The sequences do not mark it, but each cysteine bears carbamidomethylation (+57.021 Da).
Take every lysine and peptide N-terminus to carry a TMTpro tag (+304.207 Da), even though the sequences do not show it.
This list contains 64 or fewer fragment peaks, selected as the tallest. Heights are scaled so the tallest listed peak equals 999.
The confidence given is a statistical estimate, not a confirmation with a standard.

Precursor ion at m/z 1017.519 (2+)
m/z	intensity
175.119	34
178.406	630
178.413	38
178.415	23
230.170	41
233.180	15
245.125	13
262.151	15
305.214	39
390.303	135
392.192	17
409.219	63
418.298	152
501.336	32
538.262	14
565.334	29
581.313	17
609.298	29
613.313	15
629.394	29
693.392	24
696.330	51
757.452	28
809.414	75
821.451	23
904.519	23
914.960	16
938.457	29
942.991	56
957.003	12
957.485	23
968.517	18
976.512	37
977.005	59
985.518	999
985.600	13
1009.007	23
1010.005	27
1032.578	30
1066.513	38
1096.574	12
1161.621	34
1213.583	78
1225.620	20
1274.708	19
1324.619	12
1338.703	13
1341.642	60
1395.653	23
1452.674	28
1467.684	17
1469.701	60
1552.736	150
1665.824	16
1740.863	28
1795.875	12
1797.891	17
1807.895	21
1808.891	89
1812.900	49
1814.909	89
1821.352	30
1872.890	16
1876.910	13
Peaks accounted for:
y1 +R 175.119
y2 +S 262.151
y3 +F 409.219
y4 +E 538.262
y5 +A 609.298
y6 +S 696.330
y7 +L 809.414
y8 +E 938.457
y9 +Q 1066.513
y10 +F 1213.583
y11 +Q 1341.642
y12 +Q 1469.701
b1 +I 418.298
b2 +M[Oxidation] 565.334
b3 +Q 693.392
b4 +Q 821.451
b5 +F 968.517
b6 +Q 1096.574
b7 +E 1225.620
b8 +L 1338.703
y2-NH3 245.125
y3-NH3 392.192
y11-NH3 1324.619
y12-NH3 1452.674
y13-CH4SO 1552.736
b2-CH4SO 501.336
b3-CH4SO 629.394
b4-CH4SO 757.452
b5-CH4SO 904.519
b6-CH4SO 1032.578
b7-CH4SO 1161.621
b8-CH4SO 1274.708
a1 390.303
prec-CH4SO++ 985.518
prec-NH3++ 1009.007
tag ion 305.214
Ranked matches:
- IM[Oxidation]QQFQELSAEFSR 99%
PTMs: oxidation on M2 | Formula: C83[13C]7H141N21[15N]2O28S | Calculated monoisotopic mass: 2033.0213 Da | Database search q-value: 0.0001 | From protein: Guanine nucleotide exchange protein SMCR8 (SMCR8, Q8TEV9) | Protein positions: 165-178 | Observed mass: 2033.023 Da

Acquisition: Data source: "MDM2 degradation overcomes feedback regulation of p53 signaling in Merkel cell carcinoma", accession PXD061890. Source organism: Homo sapiens. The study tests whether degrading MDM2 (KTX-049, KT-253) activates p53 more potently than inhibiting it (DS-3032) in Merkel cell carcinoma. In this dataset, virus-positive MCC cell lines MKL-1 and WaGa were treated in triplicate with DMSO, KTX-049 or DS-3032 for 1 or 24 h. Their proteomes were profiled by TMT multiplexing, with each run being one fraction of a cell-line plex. The protease used was trypsin. Note that the data were acquired on Orbitrap Fusion Lumos with HCD fragmentation.